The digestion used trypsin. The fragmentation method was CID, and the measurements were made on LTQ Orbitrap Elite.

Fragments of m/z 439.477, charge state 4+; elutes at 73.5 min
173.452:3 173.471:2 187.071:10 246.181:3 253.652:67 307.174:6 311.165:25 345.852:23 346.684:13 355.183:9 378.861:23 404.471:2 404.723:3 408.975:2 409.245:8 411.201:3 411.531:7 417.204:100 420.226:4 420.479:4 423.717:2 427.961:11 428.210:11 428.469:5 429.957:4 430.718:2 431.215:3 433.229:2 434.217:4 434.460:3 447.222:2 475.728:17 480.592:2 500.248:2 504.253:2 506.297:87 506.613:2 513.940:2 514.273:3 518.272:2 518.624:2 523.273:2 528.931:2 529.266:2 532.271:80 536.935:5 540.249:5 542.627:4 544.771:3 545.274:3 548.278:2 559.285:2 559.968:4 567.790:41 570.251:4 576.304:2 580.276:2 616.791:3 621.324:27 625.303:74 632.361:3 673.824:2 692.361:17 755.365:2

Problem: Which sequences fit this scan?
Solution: GLKPMDHNGLADPYVK [near certain]

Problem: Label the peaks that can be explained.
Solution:
- 246.181: y2 +VK
- 409.245: y3 +Y
- 506.297: y4 +P
- 253.652: y4(2+)
- 621.324: y5 +D
- 311.165: y5(2+)
- 692.361: y6 +A
- 346.684: y6(2+)
- 528.931: y14(3+)
- 447.222: b8(2+)
- 475.728: b9(2+) +G
- 532.271: b10(2+) +L
- 355.183: b10(3+)
- 567.790: b11(2+) +A
- 378.861: b11(3+)
- 625.303: b12(2+) +D
- 417.204: b12(3+)
- 673.824: b13(2+) +P
- 755.365: b14(2+) +Y
- 536.935: b15(3+) +V
- 548.278: y10-18(2+)
- 616.791: b12-17(2+)
- 187.071: AD internal
- 529.266: y14(3+) isotope

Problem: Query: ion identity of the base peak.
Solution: The peak at m/z 417.204 is b12(3+): the first 12 residues (GLKPMDHNGLAD), charge 3+.

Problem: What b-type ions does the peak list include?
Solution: b8, b9, b10, b11, b12, b13, b14 and b15.